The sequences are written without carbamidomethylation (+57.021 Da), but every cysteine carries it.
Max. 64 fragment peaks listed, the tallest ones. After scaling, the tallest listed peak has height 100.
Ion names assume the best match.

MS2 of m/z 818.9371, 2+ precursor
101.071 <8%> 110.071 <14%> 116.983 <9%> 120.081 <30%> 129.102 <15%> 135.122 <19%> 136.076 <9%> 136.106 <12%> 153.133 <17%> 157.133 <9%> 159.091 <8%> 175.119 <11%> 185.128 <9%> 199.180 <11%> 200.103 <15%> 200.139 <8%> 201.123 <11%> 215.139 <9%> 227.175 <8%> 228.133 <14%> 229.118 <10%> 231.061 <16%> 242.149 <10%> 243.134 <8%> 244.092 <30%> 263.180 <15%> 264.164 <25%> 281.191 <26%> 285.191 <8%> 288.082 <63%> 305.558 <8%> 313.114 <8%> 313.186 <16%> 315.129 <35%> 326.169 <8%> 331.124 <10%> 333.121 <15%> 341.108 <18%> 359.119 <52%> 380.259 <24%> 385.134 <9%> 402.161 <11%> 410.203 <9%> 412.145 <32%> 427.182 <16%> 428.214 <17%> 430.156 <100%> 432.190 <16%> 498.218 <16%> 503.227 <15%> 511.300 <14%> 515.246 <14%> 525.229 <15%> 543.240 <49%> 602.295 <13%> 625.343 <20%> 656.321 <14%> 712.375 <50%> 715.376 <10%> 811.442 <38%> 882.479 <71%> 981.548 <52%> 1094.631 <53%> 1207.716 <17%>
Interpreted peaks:
153.133 → y1
281.191 → y2
380.259 → y3
511.300 → y4
625.343 → y5
712.375 → y6
811.442 → y7
882.479 → y8
981.548 → y9
1094.631 → y10
1207.716 → y11
231.061 → b2
288.082 → b3
359.119 → b4
430.156 → b5
543.240 → b6
656.321 → b7
135.122 → y1-H2O
136.106 → y1-NH3
263.180 → y2-H2O
264.164 → y2-NH3
341.108 → b4-H2O
412.145 → b5-H2O
525.229 → b6-H2O
331.124 → a4
402.161 → a5
515.246 → a6
157.133 → int. AI-CO
185.128 → int. AI
199.180 → int. IL-CO
200.103 → int. GAA
200.139 → int. VQ-CO
227.175 → int. IL
228.133 → int. VQ
244.092 → int. DGA
313.186 → int. GAAI
315.129 → int. DGAA
333.121 → int. SNM
432.190 → int. VSNM
101.071 → imm Q
Peptide matches: {"DDGAAILVAVSNMVQK(+6.02)": "99%"}
Mods: a heavy SILAC label on K16 | Formula: C63[13C]6H119N19O24S | Precursor mass error: -0.1 ppm | Cleavages seen: 14 of 15 | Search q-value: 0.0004 | Taxon: Mus musculus | Measured neutral mass: 1635.860 Da

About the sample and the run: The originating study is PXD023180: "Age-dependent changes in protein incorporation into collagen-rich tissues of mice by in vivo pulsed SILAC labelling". Biological source: Mus musculus. Conditions of this sample: treatment: pulsed SILAC heavy lysine diet. Protease: trypsin. Ion dissociation was performed by HCD.